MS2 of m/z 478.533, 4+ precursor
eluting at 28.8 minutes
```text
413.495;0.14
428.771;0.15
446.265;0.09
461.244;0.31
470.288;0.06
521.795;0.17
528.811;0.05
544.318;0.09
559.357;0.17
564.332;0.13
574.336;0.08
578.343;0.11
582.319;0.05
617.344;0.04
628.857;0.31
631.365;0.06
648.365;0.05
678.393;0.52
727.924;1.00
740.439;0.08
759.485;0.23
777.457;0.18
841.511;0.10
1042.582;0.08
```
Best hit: FLPVVVEASKDRVPNIK (strong, 90%)
Mods: none
Chemical formula: C88H147N23O24
Matched intensity: 55%
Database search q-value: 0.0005
From protein: Serine/threonine-protein phosphatase 2A 65 kDa regulatory subunit A alpha isoform (PP2AA1, Q38845)
Organism: Arabidopsis thaliana
Observed mass: 1910.103 Da
Fragment annotation: 413.50 -> y15++++; 528.81 -> y9++; 564.33 -> y10++; 628.86 -> y11++; 678.39 -> y12++; 727.92 -> y13++; 777.46 -> y14++

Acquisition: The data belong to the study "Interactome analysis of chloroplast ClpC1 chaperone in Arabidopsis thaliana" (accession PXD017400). The sample originates from Arabidopsis thaliana. Recorded for this sample: material: rosette leaf, StrepTactin affinity eluate. Protein digestion was performed with trypsin. The mass spectrometer used for acquisition was Q Exactive.